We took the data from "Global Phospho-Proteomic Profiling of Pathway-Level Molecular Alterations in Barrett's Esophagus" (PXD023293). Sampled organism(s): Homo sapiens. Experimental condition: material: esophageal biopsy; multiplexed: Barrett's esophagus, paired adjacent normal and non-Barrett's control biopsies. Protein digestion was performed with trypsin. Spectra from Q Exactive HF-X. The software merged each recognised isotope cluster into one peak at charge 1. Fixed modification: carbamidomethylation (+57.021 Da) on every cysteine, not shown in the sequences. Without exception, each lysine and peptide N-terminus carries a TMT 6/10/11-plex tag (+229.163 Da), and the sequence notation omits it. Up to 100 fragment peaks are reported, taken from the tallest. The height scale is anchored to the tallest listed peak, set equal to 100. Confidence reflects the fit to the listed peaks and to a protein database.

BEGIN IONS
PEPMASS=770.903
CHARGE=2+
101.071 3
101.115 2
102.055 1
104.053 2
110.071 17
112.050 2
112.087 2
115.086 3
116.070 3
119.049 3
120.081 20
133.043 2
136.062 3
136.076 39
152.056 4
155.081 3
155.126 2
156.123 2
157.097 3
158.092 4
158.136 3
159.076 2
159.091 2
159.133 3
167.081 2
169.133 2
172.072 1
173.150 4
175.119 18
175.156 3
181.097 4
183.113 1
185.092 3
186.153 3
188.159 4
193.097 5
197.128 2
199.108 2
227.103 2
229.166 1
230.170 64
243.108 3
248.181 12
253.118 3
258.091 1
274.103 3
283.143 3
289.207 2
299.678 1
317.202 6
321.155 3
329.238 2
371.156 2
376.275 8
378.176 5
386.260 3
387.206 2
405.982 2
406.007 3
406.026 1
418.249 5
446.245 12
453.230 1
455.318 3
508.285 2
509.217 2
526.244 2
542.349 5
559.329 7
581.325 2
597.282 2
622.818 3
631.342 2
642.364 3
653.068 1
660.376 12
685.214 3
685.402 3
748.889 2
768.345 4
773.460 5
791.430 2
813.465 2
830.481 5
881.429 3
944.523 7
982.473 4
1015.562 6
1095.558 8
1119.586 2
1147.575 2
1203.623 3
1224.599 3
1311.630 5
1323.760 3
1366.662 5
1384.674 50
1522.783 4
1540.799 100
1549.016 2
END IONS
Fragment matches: [(175.119, "y1 +R"), (526.244, "y4 +MGY"), (597.282, "y5 +A"), (768.345, "y7 +GN"), (881.429, "y8 +L"), (982.473, "y9 +T"), (1095.558, "y10 +L"), (1224.599, "y11 +E"), (317.202, "b1 +S"), (446.245, "b2 +E"), (559.329, "b3 +L"), (660.376, "b4 +T"), (773.460, "b5 +L"), (830.481, "b6 +G"), (944.523, "b7 +N"), (1015.562, "b8 +A"), (1203.623, "b10 +MG"), (158.092, "y1-NH3"), (321.155, "y2-NH3"), (378.176, "y3-NH3"), (509.217, "y4-NH3"), (642.364, "b4-H2O"), (289.207, "a1"), (418.249, "a2"), (1540.799, "p"), (243.108, "int. GNA"), (102.055, "immonium E"), (104.053, "immonium M"), (112.087, "immonium R-NH3"), (136.076, "immonium Y"), (230.170, "cleaved tag")]
Suggested sequence: SELTLGNAMGYR
Conf.: firm, 99%
Not ruled out: none close
Monoisotopic mass: 1539.7918 Da
Intensity explained: 56%
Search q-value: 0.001
Taxon: Homo sapiens
Observed mass: 1539.791 Da
Cleavage: one end was not made by the enzyme
Residues the ladder does not order: M9-G10